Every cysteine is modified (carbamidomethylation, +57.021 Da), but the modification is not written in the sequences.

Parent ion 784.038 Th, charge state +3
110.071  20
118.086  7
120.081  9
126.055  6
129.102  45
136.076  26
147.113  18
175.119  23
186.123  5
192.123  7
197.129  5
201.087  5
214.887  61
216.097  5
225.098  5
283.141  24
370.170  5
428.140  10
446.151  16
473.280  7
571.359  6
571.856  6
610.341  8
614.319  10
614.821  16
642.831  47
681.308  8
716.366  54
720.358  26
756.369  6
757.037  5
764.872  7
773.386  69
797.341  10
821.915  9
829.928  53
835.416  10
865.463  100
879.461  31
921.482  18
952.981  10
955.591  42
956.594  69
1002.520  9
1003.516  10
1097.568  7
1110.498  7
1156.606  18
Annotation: y1 +R at 175.119; y4 +GQL at 473.280; y5 +H at 610.341; y8 +PSA at 865.463; y9 +H at 1002.520; y11 2+ +PQ at 614.319; y12 2+ +G at 642.831; y13 2+ +F at 716.366; y14 2+ +N at 773.386; y15 2+ +I at 829.928; y16 2+ +V at 879.461; y17 2+ +M(+15.99) at 952.981; b4 at 446.151; y14-NH3 2+ at 764.872; b4-H2O at 428.140; internal NT at 216.097; internal GPQ at 283.141; imm(H) at 110.071; imm(F) at 120.081; y9 M+1 at 1003.516
First choice: DDNTM(+15.99)VINFGPQHPSAHGQLR
Confidence in the match: 99%
Other candidates: none in contention
Mods: oxidation on M5; Theoretical neutral mass: 2349.0920 Da; Measured neutral mass: 2349.092 Da; Order not fixed by the main ion series: D1-T4, P11-Q12, P14-A16, G18-L20

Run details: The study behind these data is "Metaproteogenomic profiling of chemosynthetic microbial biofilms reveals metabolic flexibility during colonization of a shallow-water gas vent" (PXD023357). Proteins extracted in Laemmli buffer with DTT, sonication, 95 °C, then urea; SDS-PAGE in-gel tryptic digest; label-free nanoLC-MS/MS on C18 with Q Exactive HF, data-dependent top-20 HCD; X!Tandem search against metagenomes. Conditions of this sample: organism: microbial mat metagenome (Epsilon- and Gammaproteobacteria); material: filamentous microbial biofilm; setting: shallow-water marine gas vent, about 3 m depth; extract: total protein, Laemmli buffer and urea, in-gel trypsin digest; method: label-free nanoLC-MS/MS, C18, Q Exactive HF, data-dependent acquisition. Digest: trypsin.